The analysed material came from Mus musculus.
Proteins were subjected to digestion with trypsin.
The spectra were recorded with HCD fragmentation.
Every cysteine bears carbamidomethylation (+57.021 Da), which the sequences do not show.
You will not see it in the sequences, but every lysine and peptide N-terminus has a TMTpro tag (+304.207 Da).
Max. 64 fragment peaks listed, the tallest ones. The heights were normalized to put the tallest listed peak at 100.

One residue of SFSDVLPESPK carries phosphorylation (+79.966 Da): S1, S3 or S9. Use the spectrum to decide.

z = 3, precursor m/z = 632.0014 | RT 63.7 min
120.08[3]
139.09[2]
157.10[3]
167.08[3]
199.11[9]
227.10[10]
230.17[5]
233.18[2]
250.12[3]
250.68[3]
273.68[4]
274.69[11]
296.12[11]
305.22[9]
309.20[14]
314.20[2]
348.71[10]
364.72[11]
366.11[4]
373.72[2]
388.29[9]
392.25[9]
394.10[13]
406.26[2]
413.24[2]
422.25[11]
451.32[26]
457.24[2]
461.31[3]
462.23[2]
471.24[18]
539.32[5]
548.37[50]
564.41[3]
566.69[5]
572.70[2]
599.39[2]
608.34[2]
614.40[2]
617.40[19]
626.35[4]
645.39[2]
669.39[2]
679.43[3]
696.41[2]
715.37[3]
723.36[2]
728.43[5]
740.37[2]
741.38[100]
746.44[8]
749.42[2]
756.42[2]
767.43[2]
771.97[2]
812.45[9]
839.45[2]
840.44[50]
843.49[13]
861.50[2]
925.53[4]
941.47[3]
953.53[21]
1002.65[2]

On the basis of b4 at 741.38, b5 at 840.44 and b6 at 953.53, the site that fits is S9, not S3. On the basis of b4 at 741.38, b5 at 840.44 and b6 at 953.53, the site that fits is S9, not S1. The site is S9, that is, SFSDVLPES[Phospho]PK.

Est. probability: 0.99
What each peak is:
- 120.08: imm F
- 199.11: int PE-CO
- 227.10: int PE
- 274.69: y2(2+)
- 305.22: intact tag
- 309.20: y3-H3PO4(2+)
- 373.72: y4-H3PO4(2+)
- 392.25: b1
- 394.10: int PES[Phospho]
- 422.25: y5-H3PO4(2+)
- 451.32: y1
- 462.23: y5-H2O(2+)
- 471.24: y5(2+)
- 539.32: b2
- 548.37: y2
- 608.34: b3-H2O
- 617.40: y3-H3PO4
- 626.35: b3
- 715.37: y3
- 723.36: b4-H2O
- 741.38: b4
- 746.44: y4-H3PO4
- 812.45: a5
- 840.44: b5
- 843.49: y5-H3PO4
- 925.53: a6
- 941.47: y5
- 953.53: b6